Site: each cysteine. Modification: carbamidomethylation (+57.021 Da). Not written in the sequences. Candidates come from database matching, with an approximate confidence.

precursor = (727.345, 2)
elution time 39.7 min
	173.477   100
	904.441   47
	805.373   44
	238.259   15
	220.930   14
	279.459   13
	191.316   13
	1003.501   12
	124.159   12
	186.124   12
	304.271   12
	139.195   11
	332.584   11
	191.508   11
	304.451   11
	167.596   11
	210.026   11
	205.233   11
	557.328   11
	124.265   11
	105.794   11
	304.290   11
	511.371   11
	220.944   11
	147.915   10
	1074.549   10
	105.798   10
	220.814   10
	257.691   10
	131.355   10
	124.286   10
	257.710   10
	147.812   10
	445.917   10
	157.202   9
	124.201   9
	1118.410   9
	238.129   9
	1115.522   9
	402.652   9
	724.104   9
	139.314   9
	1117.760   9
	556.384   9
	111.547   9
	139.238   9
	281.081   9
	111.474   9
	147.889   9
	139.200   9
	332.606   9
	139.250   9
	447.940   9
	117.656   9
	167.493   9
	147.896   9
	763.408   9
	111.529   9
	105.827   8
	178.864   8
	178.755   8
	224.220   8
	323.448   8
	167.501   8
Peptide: YDTAVVSEDDLAR
Conf.: 90%
Chemical formula: C61H96N16O25
Intensity explained: 14%
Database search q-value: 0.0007
Protein match: Uncharacterized protein (DVU_3333, Q725U2)
Location: 52-64
Neutral mass: 1452.675 Da
Stretches of unproven order: Y1-T3, S7-R13
Marked peaks: 805.373 y(7), 904.441 y(8), 1003.501 y(9), 1074.549 y(10)

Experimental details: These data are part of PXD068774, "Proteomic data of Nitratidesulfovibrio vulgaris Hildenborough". Sample from Nitratidesulfovibrio vulgaris str. Hildenborough. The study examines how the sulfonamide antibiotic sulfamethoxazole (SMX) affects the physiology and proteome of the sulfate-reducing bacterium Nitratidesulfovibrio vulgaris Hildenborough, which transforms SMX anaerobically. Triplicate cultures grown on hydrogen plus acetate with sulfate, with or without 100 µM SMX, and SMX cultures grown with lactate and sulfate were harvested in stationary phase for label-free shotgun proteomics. The sample: strain: Hildenborough DSM 644; material: whole cell pellet; treatment: no sulfamethoxazole; dose: 0 µM; medium: hydrogen, acetate, sulfate; time: day 31, late stationary phase; extract: tryptic digest of crude extract. The digestion used trypsin. Note that the data were acquired on Orbitrap Fusion with HCD fragmentation.